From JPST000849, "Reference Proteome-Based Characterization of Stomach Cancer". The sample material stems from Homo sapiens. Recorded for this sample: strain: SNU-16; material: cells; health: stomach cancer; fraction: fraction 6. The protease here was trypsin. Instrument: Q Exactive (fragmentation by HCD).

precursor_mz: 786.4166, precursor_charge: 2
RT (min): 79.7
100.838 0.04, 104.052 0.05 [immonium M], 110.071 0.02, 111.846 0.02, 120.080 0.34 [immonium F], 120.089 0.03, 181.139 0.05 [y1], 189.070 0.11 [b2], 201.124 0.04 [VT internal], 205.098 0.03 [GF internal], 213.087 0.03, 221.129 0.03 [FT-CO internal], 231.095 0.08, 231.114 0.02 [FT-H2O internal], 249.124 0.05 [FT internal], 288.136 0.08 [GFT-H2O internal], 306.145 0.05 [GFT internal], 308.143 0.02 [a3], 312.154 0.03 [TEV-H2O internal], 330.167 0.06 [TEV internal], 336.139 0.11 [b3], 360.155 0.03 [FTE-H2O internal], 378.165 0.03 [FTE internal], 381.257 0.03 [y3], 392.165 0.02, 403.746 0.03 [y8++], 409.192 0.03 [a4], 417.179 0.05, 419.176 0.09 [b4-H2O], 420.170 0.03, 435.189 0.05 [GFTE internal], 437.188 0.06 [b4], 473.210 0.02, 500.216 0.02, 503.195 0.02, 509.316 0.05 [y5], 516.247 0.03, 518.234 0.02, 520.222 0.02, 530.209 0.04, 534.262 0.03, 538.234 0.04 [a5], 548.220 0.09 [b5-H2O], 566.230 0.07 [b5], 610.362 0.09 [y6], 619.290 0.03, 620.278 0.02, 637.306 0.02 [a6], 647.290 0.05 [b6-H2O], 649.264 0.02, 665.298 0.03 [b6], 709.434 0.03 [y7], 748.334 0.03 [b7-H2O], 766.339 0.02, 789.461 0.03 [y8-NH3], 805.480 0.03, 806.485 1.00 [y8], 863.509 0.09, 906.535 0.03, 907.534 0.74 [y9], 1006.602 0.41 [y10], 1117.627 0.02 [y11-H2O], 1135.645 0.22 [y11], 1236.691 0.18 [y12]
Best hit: MGFTEVTPVTGASLR[Label:13C(6)] - 99%
Modifications: a heavy SILAC label on R15; Chemical formula: C62[13C]6H112N18O22S; Explained intensity: 85%; Bonds covered: 11 of 14; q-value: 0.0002; Protein match: Double-stranded RNA-specific adenosine deaminase (ADAR, P55265); Residues: 802-816; Protein's organism: Homo sapiens